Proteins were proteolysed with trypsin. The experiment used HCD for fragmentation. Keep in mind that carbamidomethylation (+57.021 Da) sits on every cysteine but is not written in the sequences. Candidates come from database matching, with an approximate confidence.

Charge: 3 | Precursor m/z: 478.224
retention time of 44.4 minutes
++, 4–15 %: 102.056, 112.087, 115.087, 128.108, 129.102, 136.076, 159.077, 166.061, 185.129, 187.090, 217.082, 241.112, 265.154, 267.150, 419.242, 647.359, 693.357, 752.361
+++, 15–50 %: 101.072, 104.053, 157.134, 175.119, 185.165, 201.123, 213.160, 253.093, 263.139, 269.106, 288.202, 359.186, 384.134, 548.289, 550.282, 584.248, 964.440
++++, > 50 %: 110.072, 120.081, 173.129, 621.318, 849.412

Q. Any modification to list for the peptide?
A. No, nothing to report.

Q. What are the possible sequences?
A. TVMHDPMAMRPF
Match probability: 99%

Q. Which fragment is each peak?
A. 104.053 immonium M, 110.072 immonium H, 112.087 immonium R-NH3, 120.081 immonium F, 173.129 a2, 201.123 b2, 241.112 int MH-CO, 253.093 int HD, 263.139 y2, 269.106 int MH, 359.186 int AMR, 384.134 int MHD, 419.242 y3, 550.282 y4, 584.248 b5, 621.318 y5, 752.361 y6, 849.412 y7, 964.440 y8

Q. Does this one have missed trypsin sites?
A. None present.

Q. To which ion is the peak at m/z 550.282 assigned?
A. m/z: 550.282 | Ion: y4 | Description: the last 4 residues (MRPF), charge 1+

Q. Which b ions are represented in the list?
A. b2 and b5.

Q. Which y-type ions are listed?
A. y2, y3, y4, y5, y6, y7 and y8.